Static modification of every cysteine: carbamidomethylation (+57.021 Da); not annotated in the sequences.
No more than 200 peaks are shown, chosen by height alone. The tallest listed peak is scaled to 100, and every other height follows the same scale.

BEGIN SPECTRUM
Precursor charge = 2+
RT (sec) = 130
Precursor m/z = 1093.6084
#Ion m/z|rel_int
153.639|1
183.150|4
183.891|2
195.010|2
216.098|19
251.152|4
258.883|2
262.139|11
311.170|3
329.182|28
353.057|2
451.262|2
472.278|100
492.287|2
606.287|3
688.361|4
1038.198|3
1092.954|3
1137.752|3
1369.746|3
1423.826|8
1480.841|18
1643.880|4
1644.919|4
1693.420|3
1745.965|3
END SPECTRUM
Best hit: TNLLTYGGGGDLIVNLIPLDK, very likely
PTMs: none
Theoretical neutral mass: 2185.1994 Da
Precursor error: +1.3 ppm
Share of listed intensity explained: 79%
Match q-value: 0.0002
Neutral mass: 2185.202 Da
Order taken from the database: T1-N2, L4-Y6, G8-I17, P18-L19, D20-K21
Peak assignments: b2+ (216.098), y2+ (262.139), b3-H2O+ (311.170), b3+ (329.182), y4+ (472.278), b6-H2O+ (688.361), y14+ (1423.826), y15+ (1480.841)

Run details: The sample: organism: Helicobacter pylori. The peptides result from digestion with trypsin.